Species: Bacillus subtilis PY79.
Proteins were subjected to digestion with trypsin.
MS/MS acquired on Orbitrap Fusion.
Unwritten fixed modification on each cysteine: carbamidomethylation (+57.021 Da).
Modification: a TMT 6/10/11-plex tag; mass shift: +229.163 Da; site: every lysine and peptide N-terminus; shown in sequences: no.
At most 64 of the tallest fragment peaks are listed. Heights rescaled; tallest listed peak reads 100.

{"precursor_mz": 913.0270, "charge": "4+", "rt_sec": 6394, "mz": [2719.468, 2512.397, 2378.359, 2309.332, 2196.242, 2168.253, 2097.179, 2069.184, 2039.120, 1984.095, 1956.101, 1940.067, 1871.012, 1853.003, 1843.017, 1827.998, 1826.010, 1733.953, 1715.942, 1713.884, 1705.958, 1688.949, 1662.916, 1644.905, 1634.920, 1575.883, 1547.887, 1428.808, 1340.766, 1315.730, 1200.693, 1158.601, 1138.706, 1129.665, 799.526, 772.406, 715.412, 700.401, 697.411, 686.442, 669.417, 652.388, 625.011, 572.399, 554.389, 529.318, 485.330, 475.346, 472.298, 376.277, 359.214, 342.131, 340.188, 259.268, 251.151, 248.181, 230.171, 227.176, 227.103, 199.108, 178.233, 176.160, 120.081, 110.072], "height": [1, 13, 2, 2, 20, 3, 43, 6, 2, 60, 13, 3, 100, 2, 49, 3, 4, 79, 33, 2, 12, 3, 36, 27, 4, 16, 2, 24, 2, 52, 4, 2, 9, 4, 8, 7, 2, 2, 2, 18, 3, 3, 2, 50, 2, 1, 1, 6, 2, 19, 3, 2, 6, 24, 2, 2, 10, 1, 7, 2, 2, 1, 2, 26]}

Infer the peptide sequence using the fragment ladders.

Taking the precursor at m/z 913.0270 with its charge of 4+, we get a neutral mass of 3648.079 Da.

y series (read from the C-terminus; start 19.018, water plus a proton):
y1 376.277: +357.259 = K(+229.16)
y2 475.346: +99.069 = V
y3 572.399: +97.053 = P
y4 686.442: +114.043 = N
y5 799.526: +113.084 = L/I
y 1138.706: +339.180 = an open gap
y 1340.766: +202.060 = a gap that could be A + M, or D + S
Delta mass, final y ion to intact peptide (MH+): 2308.32 = an open gap

b series, read from the N-terminus, beginning at a proton (1.007):
b1 359.214: +358.207 = E with the terminal +229.16
b2 472.298: +113.084 = L/I
b3 529.318: +57.020 = G
b5 772.406: +243.088 = a gap that could be D + Q, or E + N, or G + W
b6 1129.665: +357.259 = K(+229.16)
b7 1200.693: +71.028 = A
b8 1315.730: +115.037 = D
b9 1428.808: +113.078 = L/I
b10 1575.883: +147.075 = F
b11 1662.916: +87.033 = S
b12 1733.953: +71.037 = A
b13 1871.012: +137.059 = H
b14 1984.095: +113.083 = L/I
b15 2097.179: +113.084 = L/I
b16 2196.242: +99.063 = V
b17 2309.332: +113.090 = L/I

Reading, N- to C-terminus: ELG(243.088 Da)KADLFSAHLLVL(202.060 Da)(339.180 Da)LNPVK (unresolved stretches are given as masses). L is written for L/I.

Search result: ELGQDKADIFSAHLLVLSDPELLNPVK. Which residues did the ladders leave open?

243.088: QD, 243.086 by calculation
202.060: SD, 202.059 by calculation
339.180: PEL, 339.179 by calculation
The peptide's calculated mass is 3648.075 Da.

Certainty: 99%
Assigned peaks: b13 = 1871.012, b12 = 1733.953, b14 = 1984.095, b8 = 1315.730, y3 = 572.399, a13 = 1843.017, b15 = 2097.179, b11 = 1662.916, b12-H2O = 1715.942, b11-H2O = 1644.905, imm(H) = 110.072, b9 = 1428.808, b16 = 2196.242, y1 = 376.277, y4 = 686.442, b10 = 1575.883, a14 = 1956.101, a12 = 1705.958, intact tag = 230.171, y8 = 1138.706, y5 = 799.526, int PE = 227.103, b5 = 772.406, a15 = 2069.184, y2 = 475.346, int PEL = 340.188, b6 = 1129.665, a11 = 1634.920, b7 = 1200.693, b1 = 359.214, y4-NH3 = 669.417, a16 = 2168.253, a10 = 1547.887, int PE-CO = 199.108, b2 = 472.298, int HL = 251.151, b18-H2O = 2378.359, b17 = 2309.332, imm(F) = 120.081, y10 = 1340.766, int DPE = 342.131, y3-H2O = 554.389, b13-H2O = 1853.003, b3 = 529.318, int LL = 227.176, b21-H2O = 2719.468